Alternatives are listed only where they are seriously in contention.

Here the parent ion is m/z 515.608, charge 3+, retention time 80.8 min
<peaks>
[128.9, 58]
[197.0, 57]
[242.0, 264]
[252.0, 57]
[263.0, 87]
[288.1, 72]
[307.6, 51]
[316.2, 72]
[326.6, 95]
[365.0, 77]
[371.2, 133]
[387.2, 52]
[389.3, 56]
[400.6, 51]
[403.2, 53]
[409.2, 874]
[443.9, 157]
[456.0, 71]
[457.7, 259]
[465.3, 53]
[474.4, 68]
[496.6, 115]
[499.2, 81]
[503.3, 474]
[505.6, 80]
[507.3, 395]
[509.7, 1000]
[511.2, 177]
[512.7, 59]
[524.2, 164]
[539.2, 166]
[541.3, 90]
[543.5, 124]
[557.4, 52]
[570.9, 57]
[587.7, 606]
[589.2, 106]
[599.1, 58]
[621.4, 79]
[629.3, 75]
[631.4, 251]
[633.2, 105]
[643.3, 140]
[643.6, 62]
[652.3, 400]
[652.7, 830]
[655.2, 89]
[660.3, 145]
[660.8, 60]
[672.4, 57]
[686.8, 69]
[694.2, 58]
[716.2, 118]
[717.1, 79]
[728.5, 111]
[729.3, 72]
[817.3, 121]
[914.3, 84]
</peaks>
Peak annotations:
242.0  b2
288.1  y2
316.2  y5²⁺
371.2  b3
389.3  y3
409.2  y6²⁺
457.7  b7²⁺
503.3  y4
509.7  precursor-H2O³⁺
539.2  y8²⁺
587.7  y9²⁺
629.3  b10²⁺
631.4  y5
643.3  y10-H2O²⁺
652.7  y10²⁺
716.2  y11²⁺
728.5  b6
817.3  y6
914.3  b7
Candidate sequences: {"IKEPMEWQNTIR": "high"}
Modified residues: none
Monoisotopic mass: 1543.7817 Da
Bonds covered: 9 of 11
Protein's organism: Desulfococcus multivorans
Residues the ladder does not order: M5-E6, I11-R12

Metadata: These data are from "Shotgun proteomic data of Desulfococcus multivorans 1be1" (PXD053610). The sample comes from Desulfococcus multivorans DSM 2059. Sample conditions: strain: 1be1 (DSM 2059); material: cells; extract: whole-cell lysate, tryptic digest (soluble proteins, shotgun). Protein cleavage by trypsin. Instrument | Bruker Daltonics amaZon series. Fragments were measured at unit resolution, so match them within 0.5 m/z.